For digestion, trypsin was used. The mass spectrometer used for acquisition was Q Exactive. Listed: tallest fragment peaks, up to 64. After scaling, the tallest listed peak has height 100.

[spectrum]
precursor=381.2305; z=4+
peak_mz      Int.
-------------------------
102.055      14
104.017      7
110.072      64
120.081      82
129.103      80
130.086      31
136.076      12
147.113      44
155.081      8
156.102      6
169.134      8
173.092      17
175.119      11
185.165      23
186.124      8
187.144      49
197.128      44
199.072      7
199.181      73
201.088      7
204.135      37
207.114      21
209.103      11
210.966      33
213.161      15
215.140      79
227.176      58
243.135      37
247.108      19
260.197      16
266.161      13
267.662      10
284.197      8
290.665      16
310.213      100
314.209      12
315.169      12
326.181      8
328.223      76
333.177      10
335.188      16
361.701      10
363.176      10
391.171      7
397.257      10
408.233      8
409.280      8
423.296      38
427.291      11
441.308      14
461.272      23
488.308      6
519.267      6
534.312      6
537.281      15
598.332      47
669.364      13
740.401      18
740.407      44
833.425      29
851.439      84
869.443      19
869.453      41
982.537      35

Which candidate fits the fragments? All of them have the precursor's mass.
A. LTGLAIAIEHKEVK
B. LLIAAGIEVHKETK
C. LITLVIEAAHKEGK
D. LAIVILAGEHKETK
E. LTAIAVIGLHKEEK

Candidate C, LITLVIEAAHKEGK. The b and y ion matches total 2 for A, 2 for B, 13 for C, 1 for D and 2 for E.

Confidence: very high
Peaks accounted for: y1 at 147.113, y2 at 204.135, y3 at 333.177, y4 at 461.272, y5 at 598.332, y6 at 669.364, y6++ at 335.188, y7 at 740.407, y8 at 869.443, y9 at 982.537, b2 at 227.176, b3 at 328.223, b4 at 441.308, y1-H2O at 129.103, y1-NH3 at 130.086, y2-H2O at 186.124, y3-H2O at 315.169, y5-H2O++ at 290.665, y6-H2O++ at 326.181, y7-H2O++ at 361.701, y8-H2O at 851.439, b3-H2O at 310.213, b4-H2O at 423.296, a2 at 199.181, internal-EA-CO at 173.092, internal-LV-CO at 185.165, internal-IT-CO at 187.144, internal-IT-H2O at 197.128, internal-EA at 201.088, internal-AH at 209.103, internal-LV at 213.161, internal-IT at 215.140, internal-IE at 243.135, internal-HK at 266.161, internal-TLV at 314.209, internal-AAHK at 408.233, internal-ITLV at 427.291, imm E at 102.055, imm H at 110.072